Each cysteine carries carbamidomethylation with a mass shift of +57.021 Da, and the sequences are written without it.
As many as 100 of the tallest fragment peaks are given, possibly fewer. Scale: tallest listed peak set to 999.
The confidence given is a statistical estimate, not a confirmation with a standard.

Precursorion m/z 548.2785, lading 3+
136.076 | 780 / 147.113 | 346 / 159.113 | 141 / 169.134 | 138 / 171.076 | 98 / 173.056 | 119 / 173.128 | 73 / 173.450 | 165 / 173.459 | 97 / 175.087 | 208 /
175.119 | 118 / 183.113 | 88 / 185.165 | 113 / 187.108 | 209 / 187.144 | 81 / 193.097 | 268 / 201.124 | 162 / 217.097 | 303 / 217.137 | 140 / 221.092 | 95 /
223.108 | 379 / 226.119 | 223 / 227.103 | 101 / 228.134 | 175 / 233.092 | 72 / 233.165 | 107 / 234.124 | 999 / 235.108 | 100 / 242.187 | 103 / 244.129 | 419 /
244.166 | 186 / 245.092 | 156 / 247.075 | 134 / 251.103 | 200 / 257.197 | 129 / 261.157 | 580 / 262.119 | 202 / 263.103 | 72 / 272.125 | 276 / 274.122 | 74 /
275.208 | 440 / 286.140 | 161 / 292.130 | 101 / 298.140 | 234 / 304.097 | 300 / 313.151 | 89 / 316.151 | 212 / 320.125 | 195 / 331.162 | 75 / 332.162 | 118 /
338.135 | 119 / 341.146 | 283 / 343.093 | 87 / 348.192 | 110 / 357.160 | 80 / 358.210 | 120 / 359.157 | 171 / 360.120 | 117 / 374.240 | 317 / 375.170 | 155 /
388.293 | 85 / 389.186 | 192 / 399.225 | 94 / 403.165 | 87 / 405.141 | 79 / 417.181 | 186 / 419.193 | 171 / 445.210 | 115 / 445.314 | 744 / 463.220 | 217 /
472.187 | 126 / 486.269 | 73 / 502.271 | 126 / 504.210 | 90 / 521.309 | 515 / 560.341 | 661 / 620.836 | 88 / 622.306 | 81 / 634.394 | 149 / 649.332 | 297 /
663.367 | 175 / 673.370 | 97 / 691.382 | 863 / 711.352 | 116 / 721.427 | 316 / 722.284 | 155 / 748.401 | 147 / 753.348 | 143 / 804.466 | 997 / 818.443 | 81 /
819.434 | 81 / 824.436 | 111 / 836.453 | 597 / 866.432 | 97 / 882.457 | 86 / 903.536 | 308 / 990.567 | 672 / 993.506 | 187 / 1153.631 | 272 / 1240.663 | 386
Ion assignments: 136.076 Imm-Y, 147.113 y1, 649.332 y5, 193.097 a2, 244.166 y2, 748.401 y6, 358.210 y3, 221.092 b2, 819.434 y7, 486.269 y4
Top candidate: GYISAFANAVYQNPK
Confidence in the match: fairly high
Calculated monoisotopic mass: 1641.8151 Da
Precursor error: -0.9 ppm
Matched intensity: 11%
Bond coverage: 8 of 14
Taxon: Fusobacterium nucleatum
Residues whose order the peaks leave open: G1-Y2, I3-N8

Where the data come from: The sample is from Fusobacterium nucleatum subsp. nucleatum ATCC 23726. Recorded for this sample: strain: ATCC 23726; material: cells; genome: NZ_CP028109.1. The proteins underwent trypsin digestion. Data were collected with HCD fragmentation on Orbitrap Fusion.